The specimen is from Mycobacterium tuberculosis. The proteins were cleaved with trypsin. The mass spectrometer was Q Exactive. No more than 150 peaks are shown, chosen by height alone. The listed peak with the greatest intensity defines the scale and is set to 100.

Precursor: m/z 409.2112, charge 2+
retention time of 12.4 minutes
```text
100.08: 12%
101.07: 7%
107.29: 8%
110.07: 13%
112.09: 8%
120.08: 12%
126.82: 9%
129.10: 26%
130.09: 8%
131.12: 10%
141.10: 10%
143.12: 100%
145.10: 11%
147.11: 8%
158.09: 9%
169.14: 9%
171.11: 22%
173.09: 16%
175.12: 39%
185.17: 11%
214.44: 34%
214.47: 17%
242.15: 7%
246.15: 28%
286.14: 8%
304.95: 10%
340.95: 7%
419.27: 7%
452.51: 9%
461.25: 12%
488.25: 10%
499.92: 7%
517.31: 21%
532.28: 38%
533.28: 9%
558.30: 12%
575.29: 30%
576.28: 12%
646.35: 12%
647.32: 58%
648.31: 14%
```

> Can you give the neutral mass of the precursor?
Neutral mass = 2 × (m/z − 1.00728) = 816.408 Da.

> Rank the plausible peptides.
1) GLDANTAR, 0.99

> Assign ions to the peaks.
112.09 R-NH3 immonium
143.12 a2
145.10 int TA-CO
158.09 y1-NH3
171.11 b2
173.09 int TA
175.12 y1
246.15 y2
286.14 b3
461.25 y4
532.28 y5
533.28 y5 13C
647.32 y6

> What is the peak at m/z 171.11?
m/z: 171.11 | Ion: b2 | Description: the first 2 residues (GL), charge 1+

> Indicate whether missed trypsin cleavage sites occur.
None present.

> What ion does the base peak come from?
The peak at m/z 143.12 is a2: the first 2 residues (GL), charge 1+, minus CO.

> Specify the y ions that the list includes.
y1, y2, y4, y5 and y6.